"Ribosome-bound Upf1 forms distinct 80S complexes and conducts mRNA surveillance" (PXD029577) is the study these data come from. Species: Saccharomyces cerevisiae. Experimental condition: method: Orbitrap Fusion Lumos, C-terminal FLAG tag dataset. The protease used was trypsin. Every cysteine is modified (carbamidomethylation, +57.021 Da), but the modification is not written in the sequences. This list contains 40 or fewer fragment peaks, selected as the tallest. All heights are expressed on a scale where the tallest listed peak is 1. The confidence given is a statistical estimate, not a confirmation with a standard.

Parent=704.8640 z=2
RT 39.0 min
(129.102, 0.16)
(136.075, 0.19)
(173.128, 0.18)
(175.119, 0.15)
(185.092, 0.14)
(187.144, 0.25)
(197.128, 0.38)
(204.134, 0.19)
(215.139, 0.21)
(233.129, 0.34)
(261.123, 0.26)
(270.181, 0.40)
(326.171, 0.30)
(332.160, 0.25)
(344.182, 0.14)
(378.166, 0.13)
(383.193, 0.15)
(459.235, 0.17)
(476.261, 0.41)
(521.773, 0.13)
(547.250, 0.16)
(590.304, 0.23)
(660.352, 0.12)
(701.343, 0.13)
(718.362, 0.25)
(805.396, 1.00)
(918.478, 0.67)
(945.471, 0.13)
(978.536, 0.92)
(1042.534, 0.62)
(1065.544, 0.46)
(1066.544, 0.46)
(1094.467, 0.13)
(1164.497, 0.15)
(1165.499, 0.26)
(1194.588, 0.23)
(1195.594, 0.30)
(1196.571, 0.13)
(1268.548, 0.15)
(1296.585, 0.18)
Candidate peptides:
1) LTEFLSQNPGFR (confidence 0.99)
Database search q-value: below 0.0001
Source protein: tRNA wybutosine-synthesizing protein 2 (TRM12, Q04235)
Observed mass: 1407.713 Da
Stretches of unproven order: L1-T2, P9-F11
Annotation: y_1 175.119, a_2 187.144, b_2-H2O 197.128, b_2 215.139, b_3-H2O 326.171, b_3 344.182, TEF internal 378.166, y_4-NH3 459.235, y_4 476.261, y_5 590.304, y_6 718.362, y_7 805.396, y_8 918.478, y_9 1065.544, y_9 isotope 1066.544, y_10 1194.588, y_10 isotope 1195.594